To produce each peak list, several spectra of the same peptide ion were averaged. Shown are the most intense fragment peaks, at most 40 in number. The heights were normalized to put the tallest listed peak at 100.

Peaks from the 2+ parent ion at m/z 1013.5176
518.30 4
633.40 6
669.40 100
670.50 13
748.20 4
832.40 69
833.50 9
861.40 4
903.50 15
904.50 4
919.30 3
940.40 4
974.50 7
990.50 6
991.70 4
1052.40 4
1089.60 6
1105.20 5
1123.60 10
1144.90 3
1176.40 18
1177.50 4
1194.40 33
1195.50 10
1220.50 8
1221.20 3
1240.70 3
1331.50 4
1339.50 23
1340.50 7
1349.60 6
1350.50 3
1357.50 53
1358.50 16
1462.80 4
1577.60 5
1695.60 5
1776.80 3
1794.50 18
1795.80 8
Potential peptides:
1. FVTIEEFADAAYPQLVGR, 90%
Mods: none
Protein's organism: Schizosaccharomyces pombe
Order not shown by the fragments: F1-A8, P13-L15, V16-R18
Marked peaks: {"y6": 669.40, "y6 isotope": 670.50, "y7": 832.40, "y7 isotope": 833.50, "y8": 903.50, "y8 isotope": 904.50, "b8-H2O": 919.30, "y9": 974.50, "b9": 1052.40, "y10": 1089.60, "b10": 1123.60, "b11-H2O": 1176.40, "b11-H2O isotope": 1177.50, "b11": 1194.40, "b11 isotope": 1195.50, "b12-H2O": 1339.50, "b12-H2O isotope": 1340.50, "b12": 1357.50, "b12 isotope": 1358.50, "b15": 1695.60, "b16-H2O": 1776.80}

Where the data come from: Biological source: Schizosaccharomyces pombe. Fragmentation used: CID. Fragment m/z values are accurate only to about 0.5.